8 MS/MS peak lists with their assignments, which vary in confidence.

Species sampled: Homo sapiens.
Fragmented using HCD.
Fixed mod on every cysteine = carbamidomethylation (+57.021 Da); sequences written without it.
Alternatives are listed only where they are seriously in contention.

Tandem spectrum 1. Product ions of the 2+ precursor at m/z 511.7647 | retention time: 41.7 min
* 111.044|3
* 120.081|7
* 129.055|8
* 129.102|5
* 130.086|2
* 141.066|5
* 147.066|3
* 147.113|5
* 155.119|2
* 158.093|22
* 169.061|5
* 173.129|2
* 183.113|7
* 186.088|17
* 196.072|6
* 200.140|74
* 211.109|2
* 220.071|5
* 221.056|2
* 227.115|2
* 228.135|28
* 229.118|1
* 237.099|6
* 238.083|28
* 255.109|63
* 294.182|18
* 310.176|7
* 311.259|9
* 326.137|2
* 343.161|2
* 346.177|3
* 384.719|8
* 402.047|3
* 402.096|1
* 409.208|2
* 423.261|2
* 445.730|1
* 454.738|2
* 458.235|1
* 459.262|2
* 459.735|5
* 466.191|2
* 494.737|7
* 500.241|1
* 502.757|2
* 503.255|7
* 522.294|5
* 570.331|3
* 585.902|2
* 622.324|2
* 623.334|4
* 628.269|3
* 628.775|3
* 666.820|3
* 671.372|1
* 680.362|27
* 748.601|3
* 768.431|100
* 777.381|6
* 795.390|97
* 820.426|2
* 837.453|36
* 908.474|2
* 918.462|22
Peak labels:
147.11 y1
294.18 y2
409.21 y3
522.29 y4
680.36 y6
795.39 y7
908.47 y8
454.74 y8²⁺
228.14 b2
343.16 b3
129.10 y1-H2O
130.09 y1-NH3
777.38 y7-H2O
211.11 b2-NH3
326.14 b3-NH3
200.14 a2
502.76 prec-H2O²⁺
229.12 LD internal
120.08 imm(F)
Rank 1: NLDGTLDFK
Certainty: 0.90
Protein's organism: Homo sapiens; Residues whose order the peaks leave open: G4-T5

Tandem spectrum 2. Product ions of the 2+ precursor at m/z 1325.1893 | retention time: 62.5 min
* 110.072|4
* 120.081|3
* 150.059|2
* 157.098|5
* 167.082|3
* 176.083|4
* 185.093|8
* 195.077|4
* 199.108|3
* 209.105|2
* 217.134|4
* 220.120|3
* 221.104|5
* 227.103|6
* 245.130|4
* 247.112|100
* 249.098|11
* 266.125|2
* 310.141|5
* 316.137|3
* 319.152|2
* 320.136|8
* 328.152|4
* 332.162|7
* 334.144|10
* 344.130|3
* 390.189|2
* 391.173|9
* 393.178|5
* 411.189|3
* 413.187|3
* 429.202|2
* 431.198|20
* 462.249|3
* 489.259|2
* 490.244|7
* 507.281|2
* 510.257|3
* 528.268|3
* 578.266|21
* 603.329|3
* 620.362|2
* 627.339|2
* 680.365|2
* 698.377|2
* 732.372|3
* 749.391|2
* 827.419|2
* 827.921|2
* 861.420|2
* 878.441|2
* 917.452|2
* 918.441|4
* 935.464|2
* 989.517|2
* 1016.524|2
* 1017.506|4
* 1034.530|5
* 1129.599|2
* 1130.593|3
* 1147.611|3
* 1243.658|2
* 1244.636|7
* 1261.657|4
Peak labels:
150.06 y1
247.11 y2
334.14 y3
431.20 y4
578.27 y5
266.13 b2
749.39 b7
878.44 b8
935.46 b9
1034.53 b10
1147.61 b11
316.14 y3-H2O
413.19 y4-H2O
249.10 b2-NH3
319.15 b3-H2O
320.14 b3-NH3
390.19 b4-H2O
391.17 b4-NH3
489.26 b5-H2O
490.24 b5-NH3
603.33 b6-NH3
732.37 b7-NH3
861.42 b8-NH3
917.45 b9-H2O
918.44 b9-NH3
1016.52 b10-H2O
1017.51 b10-NH3
1129.60 b11-H2O
1130.59 b11-NH3
1244.64 b12-H2O
157.10 GV internal
167.08 PS-H2O internal
185.09 PS internal
209.11 HA internal
217.13 FP-CO internal
245.13 FP internal
332.16 FPS internal
429.20 LEEG internal
110.07 imm(H)
120.08 imm(F)
Rank 1: QHAAVLEEGVLDPKSTIVAIFPSPM
Certainty: 0.90
Protein's organism: Homo sapiens; Residues whose order the peaks leave open: Q1-H2, A3-E7, D12-I20

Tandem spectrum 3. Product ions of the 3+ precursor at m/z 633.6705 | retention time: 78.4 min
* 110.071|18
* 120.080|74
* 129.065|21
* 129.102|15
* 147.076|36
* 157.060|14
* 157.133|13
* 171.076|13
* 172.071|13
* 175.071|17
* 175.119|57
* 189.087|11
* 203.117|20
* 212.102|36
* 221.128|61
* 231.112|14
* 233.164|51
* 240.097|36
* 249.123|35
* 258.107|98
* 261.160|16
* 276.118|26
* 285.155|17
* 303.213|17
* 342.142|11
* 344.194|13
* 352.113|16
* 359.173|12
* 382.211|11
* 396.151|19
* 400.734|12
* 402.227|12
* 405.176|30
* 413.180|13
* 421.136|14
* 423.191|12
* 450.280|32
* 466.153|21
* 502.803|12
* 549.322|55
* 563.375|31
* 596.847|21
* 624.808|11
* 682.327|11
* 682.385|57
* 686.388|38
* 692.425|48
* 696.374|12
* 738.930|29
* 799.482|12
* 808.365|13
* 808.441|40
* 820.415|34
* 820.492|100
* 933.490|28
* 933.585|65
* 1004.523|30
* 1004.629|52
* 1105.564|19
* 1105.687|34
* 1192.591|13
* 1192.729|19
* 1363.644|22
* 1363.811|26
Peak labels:
175.12 y1
303.21 y2
450.28 y3
563.38 y4
502.80 y8²⁺
596.85 y10²⁺
175.07 b2
276.12 b3
423.19 b4
402.23 y6-NH3²⁺
157.06 b2-H2O
258.11 b3-H2O
405.18 b4-H2O
147.08 a2
285.16 IGN internal
120.08 imm(F)
Rank 1: SSTFIGNSTAIQELFKR
Certainty: 0.99
Protein's organism: Homo sapiens; Residues whose order the peaks leave open: I5-N7, S8-T9, A10-E13

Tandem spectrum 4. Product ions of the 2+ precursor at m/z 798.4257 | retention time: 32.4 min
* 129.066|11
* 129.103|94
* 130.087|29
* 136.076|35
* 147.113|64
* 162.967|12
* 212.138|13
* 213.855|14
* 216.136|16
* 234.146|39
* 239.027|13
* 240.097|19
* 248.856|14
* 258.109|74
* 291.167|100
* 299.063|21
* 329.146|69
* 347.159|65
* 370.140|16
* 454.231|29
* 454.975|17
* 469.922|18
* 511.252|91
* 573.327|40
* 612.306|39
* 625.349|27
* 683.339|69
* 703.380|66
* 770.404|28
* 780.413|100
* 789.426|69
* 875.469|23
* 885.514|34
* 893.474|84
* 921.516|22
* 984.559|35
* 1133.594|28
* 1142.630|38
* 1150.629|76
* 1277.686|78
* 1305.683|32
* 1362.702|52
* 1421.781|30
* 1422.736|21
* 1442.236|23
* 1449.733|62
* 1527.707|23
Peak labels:
147.11 y1
234.15 y2
291.17 y3
454.23 y4
511.25 y5
612.31 y6
683.34 y7
893.47 y9
1150.63 y11
625.35 y12²⁺
1421.78 y14
347.16 b4
703.38 b7
984.56 b10
1142.63 b12
1305.68 b13
1362.70 b14
1449.73 b15
129.10 y1-H2O
130.09 y1-NH3
216.14 y2-H2O
875.47 y9-H2O
1133.59 y11-NH3
258.11 b3-H2O
329.15 b4-H2O
1277.69 a13
789.43 prec-H2O²⁺
136.08 imm(Y)
Rank 1: SSTAVTRPIATGYGSK
Certainty: 0.99
Protein's organism: Homo sapiens; Residues whose order the peaks leave open: T3-A4, T6-R7, P8-I9

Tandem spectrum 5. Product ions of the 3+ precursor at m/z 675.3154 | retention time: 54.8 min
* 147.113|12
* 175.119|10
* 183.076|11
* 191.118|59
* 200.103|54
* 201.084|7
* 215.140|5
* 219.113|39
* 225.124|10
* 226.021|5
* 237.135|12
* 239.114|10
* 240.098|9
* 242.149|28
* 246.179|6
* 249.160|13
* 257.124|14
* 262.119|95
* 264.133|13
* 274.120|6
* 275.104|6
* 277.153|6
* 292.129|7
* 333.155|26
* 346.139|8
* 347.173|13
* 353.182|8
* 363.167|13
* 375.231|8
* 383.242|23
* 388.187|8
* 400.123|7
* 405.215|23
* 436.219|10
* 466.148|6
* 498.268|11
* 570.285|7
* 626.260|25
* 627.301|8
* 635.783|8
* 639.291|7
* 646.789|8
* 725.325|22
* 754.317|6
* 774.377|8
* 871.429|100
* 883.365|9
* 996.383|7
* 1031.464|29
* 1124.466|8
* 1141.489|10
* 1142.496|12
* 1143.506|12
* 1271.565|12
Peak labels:
147.11 y1
246.18 y2
383.24 y3
498.27 y4
774.38 y6
871.43 y7
436.22 y7²⁺
1031.46 y8
262.12 b2
333.16 b3
1142.50 y9-NH3
635.78 y10-NH3²⁺
347.17 FAQ internal
363.17 AQY internal
405.22 QYL internal
626.26 PFEDH internal
725.33 PFEDHV internal
1143.51 y9-NH3 M+1
Rank 1: [Carbamyl]-AFAQYLQQCPFEDHVK
Certainty: 0.99
Protein's organism: Homo sapiens; Residues whose order the peaks leave open: A1-F2, Q4-Q8, F11-E12

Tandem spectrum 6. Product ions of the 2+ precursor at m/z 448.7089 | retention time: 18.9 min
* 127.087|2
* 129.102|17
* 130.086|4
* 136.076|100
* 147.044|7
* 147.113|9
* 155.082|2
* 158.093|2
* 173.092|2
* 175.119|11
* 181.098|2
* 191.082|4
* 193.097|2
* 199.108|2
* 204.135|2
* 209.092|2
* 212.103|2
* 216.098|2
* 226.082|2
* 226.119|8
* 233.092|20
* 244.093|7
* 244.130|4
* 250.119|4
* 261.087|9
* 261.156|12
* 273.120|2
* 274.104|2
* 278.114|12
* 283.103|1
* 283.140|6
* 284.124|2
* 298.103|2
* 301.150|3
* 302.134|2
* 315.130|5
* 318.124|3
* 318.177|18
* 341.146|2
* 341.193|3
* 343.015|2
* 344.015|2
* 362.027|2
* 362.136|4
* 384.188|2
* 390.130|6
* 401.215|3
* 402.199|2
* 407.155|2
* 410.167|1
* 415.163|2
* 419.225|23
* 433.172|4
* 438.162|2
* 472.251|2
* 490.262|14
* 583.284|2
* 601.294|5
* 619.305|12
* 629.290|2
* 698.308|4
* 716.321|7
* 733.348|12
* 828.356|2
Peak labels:
147.11 y1
261.16 y2
318.18 y3
419.23 y4
490.26 y5
619.31 y6
733.35 y7
278.11 b2
407.16 b3
129.10 y1-H2O
130.09 y1-NH3
244.13 y2-NH3
301.15 y3-NH3
401.22 y4-H2O
402.20 y4-NH3
472.25 y5-H2O
601.29 y6-H2O
716.32 y7-NH3
261.09 b2-NH3
390.13 b3-NH3
250.12 a2
155.08 AT-H2O internal
173.09 AT internal
216.10 NE-CO internal
226.08 NE-H2O internal
244.09 NE internal
273.12 TGN internal
284.12 EAT-H2O internal
302.13 EAT internal
315.13 NEA internal
136.08 imm(Y)
Rank 1: YNEATGNK
Certainty: 0.99
Protein's organism: Homo sapiens; Residues whose order the peaks leave open: none

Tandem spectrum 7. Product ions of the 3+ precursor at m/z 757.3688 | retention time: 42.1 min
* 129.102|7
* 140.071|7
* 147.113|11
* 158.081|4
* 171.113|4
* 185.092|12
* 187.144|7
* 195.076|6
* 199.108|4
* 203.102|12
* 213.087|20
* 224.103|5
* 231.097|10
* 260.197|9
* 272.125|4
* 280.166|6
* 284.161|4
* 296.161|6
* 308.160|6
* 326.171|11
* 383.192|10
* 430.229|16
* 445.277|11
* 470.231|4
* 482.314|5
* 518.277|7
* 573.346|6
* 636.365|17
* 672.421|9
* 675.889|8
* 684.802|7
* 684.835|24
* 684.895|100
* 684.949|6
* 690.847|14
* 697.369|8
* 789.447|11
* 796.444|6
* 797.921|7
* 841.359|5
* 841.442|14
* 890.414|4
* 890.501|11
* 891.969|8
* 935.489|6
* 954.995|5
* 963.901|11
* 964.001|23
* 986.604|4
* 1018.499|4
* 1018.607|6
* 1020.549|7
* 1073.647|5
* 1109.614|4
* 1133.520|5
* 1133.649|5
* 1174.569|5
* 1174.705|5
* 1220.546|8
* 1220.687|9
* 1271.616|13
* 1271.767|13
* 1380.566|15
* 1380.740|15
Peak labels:
518.28 y4
231.10 b2
213.09 b2-H2O
326.17 b3-H2O
383.19 b4-H2O
470.23 b5-H2O
203.10 a2
Rank 1: ETLGSTSTICSDKTGTLTQNR
Certainty: 0.60
Runners-up: other, 0.40

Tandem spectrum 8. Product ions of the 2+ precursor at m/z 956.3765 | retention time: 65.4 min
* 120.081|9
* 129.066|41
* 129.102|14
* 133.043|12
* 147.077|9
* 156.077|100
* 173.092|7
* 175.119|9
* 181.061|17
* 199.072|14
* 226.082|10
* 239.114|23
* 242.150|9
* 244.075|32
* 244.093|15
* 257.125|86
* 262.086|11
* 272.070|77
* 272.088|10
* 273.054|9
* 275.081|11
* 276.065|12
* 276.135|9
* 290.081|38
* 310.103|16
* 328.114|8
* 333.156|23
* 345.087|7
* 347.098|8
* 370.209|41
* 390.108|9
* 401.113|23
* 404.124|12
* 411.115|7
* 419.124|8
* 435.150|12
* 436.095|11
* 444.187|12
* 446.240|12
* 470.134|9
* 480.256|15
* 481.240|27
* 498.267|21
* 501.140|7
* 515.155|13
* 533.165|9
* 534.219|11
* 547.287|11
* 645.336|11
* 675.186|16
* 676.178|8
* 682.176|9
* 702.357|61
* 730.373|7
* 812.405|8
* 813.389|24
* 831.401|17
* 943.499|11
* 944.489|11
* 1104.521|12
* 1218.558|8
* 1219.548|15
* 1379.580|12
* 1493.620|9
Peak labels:
156.08 y1
257.13 y2
370.21 y3
498.27 y4
645.34 y5
702.36 y6
831.40 y7
944.49 y8
1104.52 y9
1219.55 y10
1379.58 y11
1493.62 y12
290.08 b2
419.12 b3
533.17 b4
239.11 y2-H2O
480.26 y4-H2O
481.24 y4-NH3
813.39 y7-H2O
272.07 b2-H2O
401.11 b3-H2O
515.16 b4-H2O
675.19 b5-H2O
262.09 a2
226.08 EN-H2O internal
242.15 QL internal
244.09 EN internal
275.08 NC internal
276.07 CD internal
276.14 FQ internal
333.16 GFQ internal
390.11 NCD internal
404.12 CEN internal
436.10 CDC internal
446.24 GFQL internal
120.08 imm(F)
133.04 imm(C(cam))
Rank 1: ECENCDCLQ[Deamidated]GFQLTH
Certainty: 0.99
Protein's organism: Homo sapiens; Residues whose order the peaks leave open: E1-C2